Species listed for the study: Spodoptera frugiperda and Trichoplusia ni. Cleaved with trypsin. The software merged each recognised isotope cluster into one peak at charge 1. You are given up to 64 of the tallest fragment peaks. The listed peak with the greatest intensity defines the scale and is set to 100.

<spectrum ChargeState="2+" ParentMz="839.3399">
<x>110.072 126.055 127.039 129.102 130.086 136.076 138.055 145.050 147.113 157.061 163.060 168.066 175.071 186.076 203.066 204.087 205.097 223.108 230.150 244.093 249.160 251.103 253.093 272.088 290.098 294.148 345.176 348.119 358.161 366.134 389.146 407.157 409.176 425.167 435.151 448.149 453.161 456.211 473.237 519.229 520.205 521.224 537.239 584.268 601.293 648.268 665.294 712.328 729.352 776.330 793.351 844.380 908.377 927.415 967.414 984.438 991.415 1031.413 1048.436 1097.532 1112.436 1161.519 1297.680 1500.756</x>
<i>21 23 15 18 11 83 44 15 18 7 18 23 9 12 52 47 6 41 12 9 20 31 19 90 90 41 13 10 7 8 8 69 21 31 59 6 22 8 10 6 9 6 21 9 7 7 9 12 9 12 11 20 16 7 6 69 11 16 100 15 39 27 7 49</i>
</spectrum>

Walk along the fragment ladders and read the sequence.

Charge 2+ and m/z 839.3399 put the neutral mass of the precursor at 1676.665 Da.

y series, C-terminal residue first, counted from water plus a proton (19.018):
y1 147.113: +128.095 = K
y2 294.148: +147.035 = M(+15.99)
y3 409.176: +115.028 = D
y4 537.239: +128.063 = Q
y5 665.294: +128.055 = Q
y6 793.351: +128.057 = Q
y7 908.377: +115.026 = D
y9 1112.436: +204.059 = possibly G + M(+15.99)
Last y -> MH+ (whole peptide): 565.24 = a gap, not read here

From the N-terminus, the b series, with one proton (1.007) as its origin:
b2 203.066: +202.059 = possibly A + M, or D + S
b3 290.098: +87.032 = S
b4 453.161: +163.063 = Y

Joining the ladders at b 453.161 and y 1112.436: 113.08 = L/I

What the steps support is [gap 202.059]SYL[gap 204.059]DQQQDM(+15.99)K; they leave the rest open. Leu and Ile weigh the same, so both are written L.

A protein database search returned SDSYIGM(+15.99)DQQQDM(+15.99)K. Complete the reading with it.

SD accounts for the 202.059 gap (calc. 202.059).
GM(+15.99) accounts for the 204.059 gap (calc. 204.057).
Peptide mass: 1676.666 Da (calculated).

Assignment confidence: 99%
Identified fragments: y1-H2O at 129.102, y1-NH3 at 130.086, Y immonium at 136.076, y1 at 147.113, a2 at 175.071, b2 at 203.066, SY-CO internal at 223.108, y2-CH4SO at 230.150, DQ internal at 244.093, SY internal at 251.103, b3-H2O at 272.088, b3 at 290.098, y2 at 294.148, y3-CH4SO at 345.176, y3 at 409.176, a4 at 425.167, b4-H2O at 435.151, GM(+15.99)DQ internal at 448.149, b4 at 453.161, y4-CH4SO at 473.237, y4-H2O at 519.229, y4-NH3 at 520.205, y4 at 537.239, y5-CH4SO at 601.293, y5-NH3 at 648.268, y5 at 665.294, y6-CH4SO at 729.352, y6-NH3 at 776.330, y6 at 793.351, y7-CH4SO at 844.380, y7 at 908.377, y8-CH4SO at 991.415, y9-CH4SO at 1048.436, y9 at 1112.436, y10-CH4SO at 1161.519